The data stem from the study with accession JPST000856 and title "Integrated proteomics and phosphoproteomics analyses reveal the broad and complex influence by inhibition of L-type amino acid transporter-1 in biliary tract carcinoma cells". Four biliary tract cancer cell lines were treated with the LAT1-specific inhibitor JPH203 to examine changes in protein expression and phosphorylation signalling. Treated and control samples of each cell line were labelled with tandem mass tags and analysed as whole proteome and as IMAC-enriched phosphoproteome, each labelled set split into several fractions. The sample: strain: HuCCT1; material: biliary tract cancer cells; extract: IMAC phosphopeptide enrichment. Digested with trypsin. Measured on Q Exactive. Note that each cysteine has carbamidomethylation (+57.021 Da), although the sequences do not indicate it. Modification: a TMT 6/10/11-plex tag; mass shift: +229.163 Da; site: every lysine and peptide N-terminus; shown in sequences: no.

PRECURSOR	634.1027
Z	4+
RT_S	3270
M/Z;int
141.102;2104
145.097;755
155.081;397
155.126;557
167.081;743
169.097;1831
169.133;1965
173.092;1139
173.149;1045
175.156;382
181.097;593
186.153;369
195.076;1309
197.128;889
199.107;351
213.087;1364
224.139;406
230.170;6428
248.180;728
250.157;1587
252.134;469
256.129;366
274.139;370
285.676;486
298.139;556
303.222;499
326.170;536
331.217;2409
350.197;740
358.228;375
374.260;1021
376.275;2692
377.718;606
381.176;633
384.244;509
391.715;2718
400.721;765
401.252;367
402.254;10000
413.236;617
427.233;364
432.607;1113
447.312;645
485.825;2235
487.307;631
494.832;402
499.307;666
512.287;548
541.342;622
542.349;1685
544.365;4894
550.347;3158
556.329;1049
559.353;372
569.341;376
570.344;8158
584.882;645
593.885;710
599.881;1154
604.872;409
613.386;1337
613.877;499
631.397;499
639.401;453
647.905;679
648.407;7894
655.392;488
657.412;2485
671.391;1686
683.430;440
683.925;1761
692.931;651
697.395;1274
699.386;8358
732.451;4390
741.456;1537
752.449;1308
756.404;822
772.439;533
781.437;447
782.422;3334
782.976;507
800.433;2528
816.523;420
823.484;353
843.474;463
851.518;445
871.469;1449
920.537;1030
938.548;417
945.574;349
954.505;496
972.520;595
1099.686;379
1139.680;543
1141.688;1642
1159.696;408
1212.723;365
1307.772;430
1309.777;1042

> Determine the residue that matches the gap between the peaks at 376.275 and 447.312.
Observed difference: 71.037. Matching residue: alanine (A). Residue mass: 71.037.

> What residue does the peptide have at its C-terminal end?
It is lysine (K).

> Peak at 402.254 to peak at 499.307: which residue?
Spacing 97.053 -> proline (P), residue mass 97.053.

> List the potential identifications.
1) TAPAETATPAPVEKS[Phospho]PAK	99%

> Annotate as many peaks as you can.
b2 402.254; b5 699.386; b4 570.344; y8-H3PO4++ 648.407; whole tag 230.170; y3 544.365; y10-H3PO4++ 732.451; b6-H2O 782.422; y6-H3PO4++ 550.347; y1 376.275; b6 800.433; b1 331.217; y5-H3PO4++ 485.825; internal-AP-CO 141.102; internal-PV-CO 169.133; internal-AP 169.097; y9-H3PO4++ 683.925; a5 671.391; a4 542.349; b7 871.469; y4-H3PO4 613.386; y8++ 697.395; y7-H3PO4++ 599.881; internal-TA 173.092; a2 374.260; internal-PV 197.128; internal-TA-CO 145.097; b3 499.307; y2 447.312; internal-EK 487.307; b8 972.520; internal-TP-H2O 181.097; internal-PAE 298.139; internal-PVE 326.170; y10-H2O++ 772.439; b2-H2O 384.244; y11-H3PO4++ 782.976; a1 303.222; b8-H2O 954.505; a7 843.474; y10++ 781.437; internal-PAPVEK 851.518; internal-PVEK 683.430; internal-TA-H2O 155.081; y6-H3PO4 1099.686; internal-TAT 274.139; internal-TAT-H2O 256.129; internal-TP 199.107

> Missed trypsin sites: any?
Missed after K14; count 1.

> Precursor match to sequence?
theoretical_mz=634.1025; error=+0.3 ppm.

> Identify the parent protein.
Histone H1.5 (H1-5, P16401), residues 4 to 21.

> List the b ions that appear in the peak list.
b1, b2, b3, b4, b5, b6, b7 and b8.